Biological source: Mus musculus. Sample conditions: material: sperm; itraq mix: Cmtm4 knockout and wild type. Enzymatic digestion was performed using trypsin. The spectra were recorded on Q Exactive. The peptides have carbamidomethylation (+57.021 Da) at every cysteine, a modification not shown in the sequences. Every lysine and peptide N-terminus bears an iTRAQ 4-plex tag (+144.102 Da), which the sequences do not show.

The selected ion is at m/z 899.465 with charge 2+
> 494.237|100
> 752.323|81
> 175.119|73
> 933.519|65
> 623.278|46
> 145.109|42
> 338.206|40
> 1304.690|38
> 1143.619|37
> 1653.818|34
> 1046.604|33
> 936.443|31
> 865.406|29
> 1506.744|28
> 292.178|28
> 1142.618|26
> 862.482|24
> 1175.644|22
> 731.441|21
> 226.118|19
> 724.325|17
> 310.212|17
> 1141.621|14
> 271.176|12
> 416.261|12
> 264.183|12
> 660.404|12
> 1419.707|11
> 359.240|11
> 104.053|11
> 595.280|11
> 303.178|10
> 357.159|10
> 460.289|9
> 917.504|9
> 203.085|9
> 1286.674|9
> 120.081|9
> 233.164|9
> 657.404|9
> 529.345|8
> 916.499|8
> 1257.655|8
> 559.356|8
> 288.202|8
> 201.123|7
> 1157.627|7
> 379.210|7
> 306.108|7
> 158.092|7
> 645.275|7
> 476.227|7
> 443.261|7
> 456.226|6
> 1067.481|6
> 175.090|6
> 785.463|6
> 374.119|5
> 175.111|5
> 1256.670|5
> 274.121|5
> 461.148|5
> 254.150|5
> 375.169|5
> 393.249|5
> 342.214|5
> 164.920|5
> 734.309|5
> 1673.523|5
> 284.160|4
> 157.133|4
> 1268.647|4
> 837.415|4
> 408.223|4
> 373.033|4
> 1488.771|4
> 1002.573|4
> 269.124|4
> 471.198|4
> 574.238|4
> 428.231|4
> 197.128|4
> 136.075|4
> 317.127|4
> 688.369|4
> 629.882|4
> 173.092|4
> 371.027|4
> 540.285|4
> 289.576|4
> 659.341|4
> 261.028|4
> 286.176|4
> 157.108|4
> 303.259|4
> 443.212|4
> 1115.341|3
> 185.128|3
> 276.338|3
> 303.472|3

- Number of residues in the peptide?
  15 amino acid residues.

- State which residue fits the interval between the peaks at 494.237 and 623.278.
  The match is glutamate (E): gap 129.041, residue mass 129.043.

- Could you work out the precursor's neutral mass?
  Neutral mass: 1796.915 Da; formula: (m/z − 1.00728) × 2.

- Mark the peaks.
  {"y1 +R": 175.119, "y2 +L": 288.202, "y3 +A": 359.240, "y4 +T": 460.289, "y5 +V": 559.356, "y6 +T": 660.404, "y7 +A": 731.441, "y8 +M": 862.482, "y9 +A": 933.519, "y10 +I": 1046.604, "y11 +E": 1175.644, "y12 +E": 1304.690, "y13 +N[+0.9840]": 1419.707, "y14 +S": 1506.744, "b1 +F": 292.178, "b2 +S": 379.210, "b3 +N[+0.9840]": 494.237, "b4 +E": 623.278, "b5 +E": 752.323, "b6 +I": 865.406, "b7 +A": 936.443, "b8 +M": 1067.481, "y1-18": 157.108, "y1-17": 158.092, "y2-17": 271.176, "y3-17": 342.214, "y4-17": 443.261, "y9-17": 916.499, "y11-18": 1157.627, "y12-18": 1286.674, "b3-18": 476.227, "b5-18": 734.309, "a1": 264.183, "a4": 595.280, "a5": 724.325, "a6": 837.415, "IA-28 internal": 157.133, "AT internal": 173.092, "AM-28 internal": 175.090, "IA internal": 185.128, "TV internal": 201.123, "AM internal": 203.085, "AMA internal": 274.121, "TAL internal": 286.176, "N[+0.9840]EE internal": 374.119, "AMAT internal": 375.169, "EEIA internal": 443.212, "SN[+0.9840]EE internal": 461.148, "imm. M": 104.053, "imm. F": 120.081, "tag ion": 145.109, "y9-17 isotope": 917.504}

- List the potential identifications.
  - FSN[+0.9840]EEIAMATVTALR (prob. 99%)

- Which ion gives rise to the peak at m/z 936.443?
  That's b7 at m/z 936.443, in other words the first 7 residues (FSNEEIA), charge 1+.

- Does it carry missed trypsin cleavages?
  No missed sites.

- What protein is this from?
  Fructose-bisphosphate aldolase A (Aldoa, P05064), residues 244 to 258 (shared; other genes: 1).